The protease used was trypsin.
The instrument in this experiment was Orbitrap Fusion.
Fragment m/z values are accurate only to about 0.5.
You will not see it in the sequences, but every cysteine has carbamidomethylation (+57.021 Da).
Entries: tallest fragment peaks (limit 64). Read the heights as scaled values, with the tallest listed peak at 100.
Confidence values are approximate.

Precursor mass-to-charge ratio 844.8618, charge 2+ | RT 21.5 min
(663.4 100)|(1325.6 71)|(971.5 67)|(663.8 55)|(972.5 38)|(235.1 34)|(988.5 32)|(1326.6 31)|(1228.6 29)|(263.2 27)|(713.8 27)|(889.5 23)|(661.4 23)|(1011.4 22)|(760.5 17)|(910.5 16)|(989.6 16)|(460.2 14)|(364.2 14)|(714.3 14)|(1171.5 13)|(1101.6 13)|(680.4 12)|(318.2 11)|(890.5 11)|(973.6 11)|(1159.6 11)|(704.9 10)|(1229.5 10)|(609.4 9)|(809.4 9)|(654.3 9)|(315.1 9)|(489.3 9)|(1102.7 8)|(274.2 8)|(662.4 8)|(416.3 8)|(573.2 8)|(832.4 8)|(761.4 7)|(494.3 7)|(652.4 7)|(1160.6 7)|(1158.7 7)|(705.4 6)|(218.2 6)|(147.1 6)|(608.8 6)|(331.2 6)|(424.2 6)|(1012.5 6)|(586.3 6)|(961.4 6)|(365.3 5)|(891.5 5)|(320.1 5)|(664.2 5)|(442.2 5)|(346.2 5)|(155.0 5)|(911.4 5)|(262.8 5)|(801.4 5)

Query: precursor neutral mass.
In daltons, 1687.709, from (m/z − 1.00728) × 2.

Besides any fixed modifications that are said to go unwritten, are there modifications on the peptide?
No.

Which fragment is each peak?
663.4 → y12^2 or y6-NH3
1325.6 → y12
235.1 → a2
1326.6 → y12 13C
1228.6 → y11
263.2 → b2
713.8 → y13^2
1011.4 → y9
910.5 → y8
364.2 → b3
1171.5 → y10
680.4 → y6
704.9 → y13-H2O^2
1229.5 → y11 13C
609.4 → y5
809.4 → y7
654.3 → y12-H2O^2
494.3 → y4
218.2 → y2
147.1 → y1
1012.5 → y9 13C
586.3 → y10^2
365.3 → y3
346.2 → b3-H2O
911.4 → y8 13C

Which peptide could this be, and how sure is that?
DFTPGCTTEADEFAK 99%

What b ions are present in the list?
b2 and b3.

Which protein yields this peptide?
thioredoxin-dependent peroxiredoxin (Nmar_0560, A9A243), residues 39 to 53.

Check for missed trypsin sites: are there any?
Count: 0.

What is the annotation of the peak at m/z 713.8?
The signal at m/z 713.8 corresponds to y13^2, namely the last 13 residues (TPGCTTEADEFAK), charge 2+.